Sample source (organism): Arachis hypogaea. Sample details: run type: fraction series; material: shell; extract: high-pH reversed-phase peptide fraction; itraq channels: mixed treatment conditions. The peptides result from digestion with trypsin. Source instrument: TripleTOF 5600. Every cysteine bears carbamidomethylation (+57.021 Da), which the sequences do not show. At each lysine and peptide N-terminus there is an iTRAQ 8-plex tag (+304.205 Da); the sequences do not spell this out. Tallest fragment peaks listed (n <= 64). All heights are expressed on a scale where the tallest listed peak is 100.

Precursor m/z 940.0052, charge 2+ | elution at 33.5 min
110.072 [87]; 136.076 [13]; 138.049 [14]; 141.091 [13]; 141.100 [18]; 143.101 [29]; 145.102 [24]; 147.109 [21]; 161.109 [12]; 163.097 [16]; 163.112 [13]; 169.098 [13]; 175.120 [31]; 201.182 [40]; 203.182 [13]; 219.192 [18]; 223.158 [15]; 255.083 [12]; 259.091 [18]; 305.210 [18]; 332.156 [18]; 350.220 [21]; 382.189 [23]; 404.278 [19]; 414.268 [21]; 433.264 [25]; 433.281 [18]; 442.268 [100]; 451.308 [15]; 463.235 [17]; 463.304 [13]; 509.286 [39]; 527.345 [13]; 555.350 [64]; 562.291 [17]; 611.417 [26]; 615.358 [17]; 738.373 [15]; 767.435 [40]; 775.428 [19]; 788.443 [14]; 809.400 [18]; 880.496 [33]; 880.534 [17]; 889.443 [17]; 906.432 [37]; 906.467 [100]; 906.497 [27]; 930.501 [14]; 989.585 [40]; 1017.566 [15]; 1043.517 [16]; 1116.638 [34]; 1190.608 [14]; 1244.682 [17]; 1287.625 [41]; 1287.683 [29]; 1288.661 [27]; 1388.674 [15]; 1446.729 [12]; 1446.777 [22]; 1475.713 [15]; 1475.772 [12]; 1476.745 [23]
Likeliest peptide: unassigned
Measured neutral mass: 1877.996 Da